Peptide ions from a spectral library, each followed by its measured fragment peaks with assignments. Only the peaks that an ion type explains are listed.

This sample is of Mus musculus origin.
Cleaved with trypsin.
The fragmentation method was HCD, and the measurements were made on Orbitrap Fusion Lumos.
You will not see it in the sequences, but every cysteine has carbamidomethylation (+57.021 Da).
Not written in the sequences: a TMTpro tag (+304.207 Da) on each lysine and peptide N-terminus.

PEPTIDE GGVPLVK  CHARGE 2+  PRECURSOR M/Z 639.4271
mz=211.144, height=0.02, id=int. PL
mz=305.215, height=0.15, id=cleaved tag
mz=362.237, height=0.05, id=b1+
mz=419.258, height=0.25, id=b2+
mz=451.320, height=0.41, id=y1+
mz=490.332, height=0.34, id=a3+
mz=518.326, height=0.77, id=b3+
mz=550.389, height=0.19, id=y2+
mz=615.379, height=0.02, id=b4+
mz=630.421, height=0.02, id=parent-H2O++
mz=663.473, height=0.06, id=y3+
mz=700.468, height=0.02, id=a5+
mz=728.464, height=0.22, id=b5+
mz=742.519, height=0.02, id=y4-H2O+
mz=760.526, height=1.00, id=y4+
mz=799.538, height=0.03, id=a6+
mz=827.532, height=0.23, id=b6+
mz=859.598, height=0.03, id=y5+
mz=916.614, height=0.04, id=y6+
How sure: 0.99

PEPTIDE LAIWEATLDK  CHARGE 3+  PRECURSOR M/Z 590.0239
mz=102.055, height=0.07, id=Imm-E
mz=159.092, height=0.48, id=Imm-W
mz=173.092, height=0.05, id=int. AT
mz=305.215, height=0.14, id=cleaved tag
mz=316.129, height=0.10, id=int. WE
mz=390.305, height=0.04, id=a1+
mz=418.299, height=0.21, id=b1+
mz=451.321, height=0.42, id=y1+
mz=489.336, height=0.44, id=b2+
mz=566.348, height=0.84, id=y2+
mz=574.426, height=0.06, id=a3+
mz=602.421, height=1.00, id=b3+
mz=661.424, height=0.06, id=y3-H2O+
mz=679.433, height=0.23, id=y3+
mz=760.503, height=0.05, id=a4+
mz=780.481, height=0.12, id=y4+
mz=788.496, height=0.40, id=b4+
mz=833.509, height=0.03, id=y5-H2O+
mz=851.511, height=0.04, id=y5+
mz=917.544, height=0.16, id=b5+
mz=988.578, height=0.06, id=b6+
mz=1071.614, height=0.11, id=b7-H2O+
How sure: 0.99

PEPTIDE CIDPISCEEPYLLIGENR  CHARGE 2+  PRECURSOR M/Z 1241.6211
mz=175.119, height=0.12, id=y1+
mz=374.207, height=0.11, id=int. PYL
mz=465.246, height=0.31, id=b1+
mz=475.225, height=0.16, id=y4+
mz=550.335, height=0.14, id=a2+
mz=578.330, height=0.15, id=b2+
mz=693.356, height=1.00, id=b3+
mz=701.393, height=0.13, id=y6+
mz=903.494, height=0.21, id=b5+
mz=1074.597, height=0.46, id=y9+
mz=1492.706, height=0.13, id=y12+
mz=1789.876, height=0.62, id=y15+
How sure: 0.99

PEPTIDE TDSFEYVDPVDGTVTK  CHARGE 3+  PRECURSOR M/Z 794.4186
mz=102.055, height=0.04, id=Imm-E
mz=120.081, height=0.09, id=Imm-F
mz=136.076, height=0.54, id=Imm-Y
mz=169.134, height=0.24, id=int. PV-CO
mz=185.092, height=0.05, id=int. DP-CO
mz=197.129, height=0.13, id=int. PV
mz=213.087, height=0.07, id=int. DP
mz=235.144, height=0.05, id=int. YV-CO
mz=263.139, height=0.03, id=int. YV
mz=305.215, height=0.10, id=cleaved tag
mz=312.156, height=0.29, id=int. VDP
mz=378.167, height=0.06, id=int. YVD
mz=406.263, height=0.05, id=b1+
mz=427.182, height=0.07, id=int. DPVD
mz=451.321, height=0.37, id=y1+
mz=470.225, height=0.03, id=int. PVDGT
mz=521.291, height=0.16, id=b2+
mz=551.826, height=0.04, id=y8-H2O++
mz=552.369, height=1.00, id=y2+
mz=560.831, height=0.03, id=y8++
mz=590.311, height=0.06, id=b3-H2O+
mz=608.323, height=0.18, id=b3+
mz=651.437, height=0.27, id=y3+
mz=727.396, height=0.06, id=a4+
mz=737.379, height=0.04, id=b4-H2O+
mz=752.484, height=0.05, id=y4+
mz=755.391, height=0.25, id=b4+
mz=791.497, height=0.05, id=y5-H2O+
mz=809.506, height=0.17, id=y5+
mz=856.437, height=0.07, id=a5+
mz=884.434, height=0.95, id=b5+
mz=906.524, height=0.08, id=y6-H2O+
mz=924.533, height=0.19, id=y6+
mz=1019.500, height=0.10, id=a6+
mz=1047.497, height=0.42, id=b6+
mz=1102.642, height=0.03, id=y8-H2O+
mz=1120.656, height=0.11, id=y8+
mz=1146.564, height=0.18, id=b7+
mz=1243.587, height=0.03, id=b8-H2O+
mz=1261.594, height=0.42, id=b8+
How sure: 0.99

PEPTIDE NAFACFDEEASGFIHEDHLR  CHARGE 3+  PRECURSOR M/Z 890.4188
mz=110.071, height=0.16, id=Imm-H
mz=120.081, height=1.00, id=Imm-F
mz=175.119, height=0.20, id=y1+
mz=232.075, height=0.06, id=int. AC
mz=245.077, height=0.10, id=int. DE
mz=263.102, height=0.08, id=int. FD
mz=280.110, height=0.09, id=int. CF-CO
mz=288.203, height=0.07, id=y2+
mz=305.215, height=0.11, id=cleaved tag
mz=308.107, height=0.08, id=int. CF
mz=382.135, height=0.07, id=int. HED
mz=392.146, height=0.07, id=int. FDE
mz=403.699, height=0.22, id=y6++
mz=419.258, height=0.16, id=b1+
mz=423.133, height=0.23, id=int. CFD
mz=425.262, height=0.64, id=y3+
mz=460.242, height=0.07, id=y7++
mz=490.295, height=0.38, id=b2+
mz=540.289, height=0.18, id=y4+
mz=605.802, height=0.07, id=y10++
mz=609.368, height=0.12, id=a3+
mz=637.364, height=0.60, id=b3+
mz=669.333, height=0.24, id=y5+
mz=708.401, height=0.76, id=b4+
mz=806.391, height=0.45, id=y6+
mz=840.438, height=0.10, id=a5+
mz=868.432, height=0.42, id=b5+
mz=919.476, height=0.23, id=y7+
mz=1015.496, height=0.11, id=b6+
mz=1066.550, height=0.08, id=y8+
mz=1123.566, height=0.27, id=y9+
mz=1130.522, height=0.17, id=b7+
mz=1210.597, height=0.33, id=y10+
mz=1259.564, height=0.08, id=b8+
mz=1281.637, height=0.24, id=y11+
mz=1388.612, height=0.06, id=b9+
mz=1410.681, height=0.07, id=y12+
How sure: 0.99